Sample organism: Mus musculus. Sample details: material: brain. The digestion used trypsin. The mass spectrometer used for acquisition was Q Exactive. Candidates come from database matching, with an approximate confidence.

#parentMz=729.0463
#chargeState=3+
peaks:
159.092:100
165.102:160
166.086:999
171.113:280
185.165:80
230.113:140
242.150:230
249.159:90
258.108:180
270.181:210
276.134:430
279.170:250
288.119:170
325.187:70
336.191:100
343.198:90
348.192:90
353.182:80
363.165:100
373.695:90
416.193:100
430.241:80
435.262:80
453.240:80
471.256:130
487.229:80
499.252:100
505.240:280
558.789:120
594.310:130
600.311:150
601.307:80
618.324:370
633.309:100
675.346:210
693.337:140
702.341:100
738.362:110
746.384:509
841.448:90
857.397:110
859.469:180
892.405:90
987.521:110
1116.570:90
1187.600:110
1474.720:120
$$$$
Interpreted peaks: 166.086 = y1; 171.113 = internal IG; 230.113 = internal SAA; 242.150 = internal LQ; 258.108 = internal QE; 270.181 = internal LVG; 276.134 = b2; 279.170 = y2; 288.119 = internal EAS; 336.191 = y3; 343.198 = internal SAAI; 348.192 = internal AYL; 363.165 = b3; 416.193 = b4-H2O; 435.262 = y4; 487.229 = b5-H2O; 505.240 = b5; 600.311 = b6-H2O; 618.324 = b6; 675.346 = b7; 746.384 = b8; 841.448 = b9-H2O; 859.469 = b9; 987.521 = b10; 1116.570 = b11; 1187.600 = b12; 1474.720 = b15
Matches:
  FQSAAIGALQEASEAYLVGLF - 99%
Mods: none; Formula: C101H153N23O31; Share of listed intensity explained: 74%; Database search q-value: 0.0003; Peptide ends: one end was not made by the enzyme; Stretches of unproven order: F1-Q2, S13-A15, Y16-L17